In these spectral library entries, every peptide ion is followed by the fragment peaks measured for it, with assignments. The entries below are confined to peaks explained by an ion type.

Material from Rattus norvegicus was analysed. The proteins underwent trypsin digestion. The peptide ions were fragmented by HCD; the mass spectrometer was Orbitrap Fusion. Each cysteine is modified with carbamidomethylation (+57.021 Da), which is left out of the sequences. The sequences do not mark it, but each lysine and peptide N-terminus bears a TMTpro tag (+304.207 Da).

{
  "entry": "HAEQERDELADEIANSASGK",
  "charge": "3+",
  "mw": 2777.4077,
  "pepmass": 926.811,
  "ms2": [[305.215,30,"cleaved tag"],[414.279,15,"a1"],[442.273,32,"b1"],[451.320,32,"y1"],[508.341,43,"y2"],[513.311,12,"b2"],[585.795,22,"b7 2+"],[595.373,61,"y3"],[641.802,14,"b8-NH3 2+"],[642.354,9,"b3"],[650.316,21,"b8 2+"],[666.410,35,"y4"],[706.857,12,"b9 2+"],[742.376,12,"b10 2+"],[753.442,31,"y5"],[799.890,100,"b11 2+"],[864.411,73,"b12 2+"],[867.485,31,"y6"],[920.953,28,"b13 2+"],[921.135,25,"prec-NH3 3+"],[938.523,28,"y7"],[956.471,19,"b14 2+"],[1013.493,30,"b15 2+"],[1048.004,11,"b16-H2O 2+"],[1057.008,12,"b16 2+"],[1092.526,9,"b17 2+"],[1180.649,16,"y9"],[1598.771,13,"b11"]]
}
How sure: almost certain, 99%

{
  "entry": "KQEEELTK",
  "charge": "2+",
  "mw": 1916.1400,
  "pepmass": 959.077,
  "ms2": [[305.214,84,"cleaved tag"],[451.320,100,"y1"],[552.367,52,"y2"],[626.853,30,"b5 2+"],[665.451,31,"y3"],[709.522,29,"a1"],[737.516,74,"b1"],[865.576,23,"b2"],[923.539,27,"y5"],[950.073,21,"prec-H2O 2+"],[994.616,30,"b3"],[1123.658,27,"b4"],[1180.640,28,"y7"],[1252.701,60,"b5"],[1365.783,36,"b6"],[1466.833,26,"b7"]]
}
How sure: almost certain, 99%

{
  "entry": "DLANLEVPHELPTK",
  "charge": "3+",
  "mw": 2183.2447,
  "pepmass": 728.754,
  "ms2": [[207.124,17,"internal PH-CO"],[235.119,70,"internal PH"],[243.134,4,"internal LE"],[267.109,8,"internal HE"],[305.214,6,"cleaved tag"],[364.161,34,"internal PHE"],[420.241,15,"b1"],[451.320,22,"y1"],[477.246,11,"internal PHEL"],[514.806,7,"y6 2+"],[533.325,15,"b2"],[552.367,10,"y2"],[563.333,8,"y7 2+"],[604.362,21,"b3"],[647.360,9,"b9 2+"],[649.420,100,"y3"],[711.881,9,"b10 2+"],[718.405,55,"b4"],[762.504,26,"y4"],[803.495,5,"a5"],[831.489,20,"b5"],[873.537,4,"y5-H2O"],[891.546,12,"y5"],[932.537,5,"a6"],[960.532,61,"b6"],[1028.605,5,"y6"],[1059.600,36,"b7"],[1125.658,11,"y7"]]
}
How sure: almost certain, 99%

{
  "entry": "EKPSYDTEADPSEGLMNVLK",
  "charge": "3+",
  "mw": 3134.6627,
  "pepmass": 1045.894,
  "ms2": [[185.092,8,"internal PS"],[305.214,18,"cleaved tag"],[371.155,12,"internal ADPS"],[433.783,12,"b2 2+"],[434.257,19,"b1"],[451.319,80,"y1"],[484.239,7,"internal PSEGL"],[564.403,75,"y2"],[607.357,6,"b5 2+"],[663.471,23,"y3"],[664.870,36,"b6 2+"],[696.396,5,"y10 2+"],[715.394,7,"b7 2+"],[777.514,33,"y4"],[779.915,26,"b8 2+"],[815.433,13,"b9 2+"],[863.941,6,"b10-H2O 2+"],[866.558,19,"b2"],[872.947,100,"b10 2+"],[908.555,21,"y5"],[1029.510,8,"b13 2+"],[1058.020,14,"b14 2+"],[1078.660,10,"y7"],[1391.787,18,"y10"],[1744.885,9,"b10"]]
}
How sure: almost certain, 99%

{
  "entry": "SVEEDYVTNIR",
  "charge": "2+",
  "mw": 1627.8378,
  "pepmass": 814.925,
  "ms2": [[136.076,18,"imm(Y)"],[175.119,41,"y1"],[216.098,8,"internal TN"],[271.177,11,"y2-NH3"],[288.203,9,"y2"],[305.215,25,"cleaved tag"],[385.220,12,"y3-NH3"],[392.247,22,"b1"],[491.314,9,"b2"],[503.294,8,"y4"],[620.357,13,"b3"],[721.401,8,"a4"],[749.399,8,"b4"],[765.425,100,"y6"],[864.426,51,"b5"],[880.452,17,"y7"],[1009.493,15,"y8"],[1027.489,25,"b6"],[1126.557,8,"b7"],[1237.605,8,"y10"]]
}
How sure: almost certain, 99%

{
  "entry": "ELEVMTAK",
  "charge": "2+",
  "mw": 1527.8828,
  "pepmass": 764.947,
  "ms2": [[305.215,50,"cleaved tag"],[406.262,29,"a1"],[434.257,97,"b1"],[451.320,88,"y1"],[519.345,12,"a2"],[522.357,42,"y2"],[547.341,37,"b2"],[623.405,51,"y3"],[648.389,15,"a3"],[676.383,100,"b3"],[747.457,14,"a4"],[754.446,44,"y4"],[775.452,70,"b4"],[853.513,30,"y5"],[906.492,39,"b5"],[982.555,12,"y6"],[989.530,12,"b6-H2O"],[1007.541,16,"b6"],[1060.566,13,"b7-H2O"],[1078.576,11,"b7"],[1095.639,15,"y7"]]
}
How sure: almost certain, 99%